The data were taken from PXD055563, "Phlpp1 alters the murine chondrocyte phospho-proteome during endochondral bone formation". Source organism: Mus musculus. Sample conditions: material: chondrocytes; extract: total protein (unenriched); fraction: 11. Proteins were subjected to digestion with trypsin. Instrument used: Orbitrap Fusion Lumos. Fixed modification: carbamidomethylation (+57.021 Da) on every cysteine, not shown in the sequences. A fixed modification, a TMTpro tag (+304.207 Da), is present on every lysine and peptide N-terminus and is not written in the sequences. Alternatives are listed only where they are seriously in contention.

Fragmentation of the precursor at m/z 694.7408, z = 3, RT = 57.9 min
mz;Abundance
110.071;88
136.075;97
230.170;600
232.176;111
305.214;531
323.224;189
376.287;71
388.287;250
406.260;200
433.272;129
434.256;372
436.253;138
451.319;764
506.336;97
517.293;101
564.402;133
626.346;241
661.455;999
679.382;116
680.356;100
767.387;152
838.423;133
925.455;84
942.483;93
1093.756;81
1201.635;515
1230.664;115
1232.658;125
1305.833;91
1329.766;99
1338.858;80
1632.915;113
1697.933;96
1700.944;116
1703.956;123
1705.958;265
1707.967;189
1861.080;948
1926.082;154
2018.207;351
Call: EM[Oxidation]YSASKPLK (confidence 99%)
Precursor mass error: -0.3 ppm
Bond coverage: 6 of 9
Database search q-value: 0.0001
Observed mass: 2081.201 Da
Stretches of unproven order: M2-Y3, S4-S6
Marked peaks:
mz,ion
451.32,y1
564.40,y2
661.46,y3
1093.76,y4
1338.86,y7
434.26,b1
517.29,b2-CH4SO
680.36,b3-CH4SO
767.39,b4-CH4SO
838.42,b5-CH4SO
925.46,b6-CH4SO
406.26,a1
136.08,imm Y
305.21,tag ion